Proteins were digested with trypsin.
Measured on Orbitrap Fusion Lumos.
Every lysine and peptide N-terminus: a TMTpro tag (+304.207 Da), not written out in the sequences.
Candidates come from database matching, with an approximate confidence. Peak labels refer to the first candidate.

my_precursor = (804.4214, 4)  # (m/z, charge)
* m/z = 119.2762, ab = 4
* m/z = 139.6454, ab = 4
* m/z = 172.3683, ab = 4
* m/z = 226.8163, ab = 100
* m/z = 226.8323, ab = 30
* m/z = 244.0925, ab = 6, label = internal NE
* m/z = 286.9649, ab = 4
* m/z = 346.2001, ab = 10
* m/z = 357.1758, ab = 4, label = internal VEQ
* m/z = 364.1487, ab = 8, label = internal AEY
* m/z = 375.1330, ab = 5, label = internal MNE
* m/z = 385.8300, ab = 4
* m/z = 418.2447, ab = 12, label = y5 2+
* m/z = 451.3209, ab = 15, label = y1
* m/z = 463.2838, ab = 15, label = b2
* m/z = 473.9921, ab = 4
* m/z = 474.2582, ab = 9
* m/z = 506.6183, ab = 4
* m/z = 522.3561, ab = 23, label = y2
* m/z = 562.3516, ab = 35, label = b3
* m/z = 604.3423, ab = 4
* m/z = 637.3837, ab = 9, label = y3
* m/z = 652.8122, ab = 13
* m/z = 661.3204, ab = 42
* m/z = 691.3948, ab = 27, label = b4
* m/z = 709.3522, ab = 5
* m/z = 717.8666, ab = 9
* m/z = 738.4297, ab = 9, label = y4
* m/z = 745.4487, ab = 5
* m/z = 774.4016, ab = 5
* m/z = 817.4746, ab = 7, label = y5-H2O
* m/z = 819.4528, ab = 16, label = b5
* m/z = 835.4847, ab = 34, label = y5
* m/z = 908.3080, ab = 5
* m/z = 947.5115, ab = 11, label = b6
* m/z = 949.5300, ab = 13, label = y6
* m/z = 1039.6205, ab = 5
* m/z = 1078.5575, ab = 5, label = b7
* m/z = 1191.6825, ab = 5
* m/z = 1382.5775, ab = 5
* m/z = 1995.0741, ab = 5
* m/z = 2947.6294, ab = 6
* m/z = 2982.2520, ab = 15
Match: SAVEQQMNELLAEYLLENPTDAK 99%
Mods: only the fixed ones; Chemical formula: C128[13C]14H230N30[15N]4O47S; Precursor error: -5.0 ppm; Share of listed intensity explained: 45%; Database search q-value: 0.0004; Observed mass: 3213.656 Da